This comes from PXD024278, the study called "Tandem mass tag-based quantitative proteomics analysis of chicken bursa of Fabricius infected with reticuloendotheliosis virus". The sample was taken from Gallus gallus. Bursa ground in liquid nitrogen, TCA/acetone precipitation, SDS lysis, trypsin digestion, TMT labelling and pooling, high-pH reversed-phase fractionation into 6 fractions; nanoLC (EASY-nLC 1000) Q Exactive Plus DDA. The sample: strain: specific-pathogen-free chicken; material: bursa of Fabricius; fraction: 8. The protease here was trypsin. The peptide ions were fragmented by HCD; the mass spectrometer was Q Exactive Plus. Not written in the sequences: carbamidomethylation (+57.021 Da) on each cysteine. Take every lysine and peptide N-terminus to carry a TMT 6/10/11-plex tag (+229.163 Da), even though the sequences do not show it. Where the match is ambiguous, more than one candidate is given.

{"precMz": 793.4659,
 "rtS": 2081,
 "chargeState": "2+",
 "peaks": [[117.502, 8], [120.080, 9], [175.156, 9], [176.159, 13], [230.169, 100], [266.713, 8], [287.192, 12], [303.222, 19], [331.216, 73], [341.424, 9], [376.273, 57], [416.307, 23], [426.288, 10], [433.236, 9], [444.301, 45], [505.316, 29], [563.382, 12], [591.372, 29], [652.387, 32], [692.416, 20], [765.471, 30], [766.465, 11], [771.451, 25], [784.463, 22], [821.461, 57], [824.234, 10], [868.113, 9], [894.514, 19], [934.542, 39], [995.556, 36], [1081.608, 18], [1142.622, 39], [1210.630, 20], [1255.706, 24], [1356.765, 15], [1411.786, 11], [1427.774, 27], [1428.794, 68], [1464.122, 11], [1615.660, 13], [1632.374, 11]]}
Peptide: TIFTELFEK
How sure: 99%
Other possibilities: none close
Mods: only the fixed ones; Calculated mass: 1584.9169 Da; Cleavages seen: 8 of 8; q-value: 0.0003; Stretches of unproven order: none
Annotated peaks: {"tag ion": 230.169, "b1": 331.216, "b5": 821.461, "y1": 376.273, "b2": 444.301, "b6": 934.542, "y7": 1142.622, "y6": 995.556, "y3": 652.387, "y4": 765.471, "b3": 591.372, "y2": 505.316, "y8": 1255.706, "a2": 416.307, "precursor-H2O++": 784.463, "b4": 692.416, "a1": 303.222, "y5": 894.514, "b7": 1081.608, "a3": 563.382, "b2-H2O": 426.288, "immonium F": 120.080}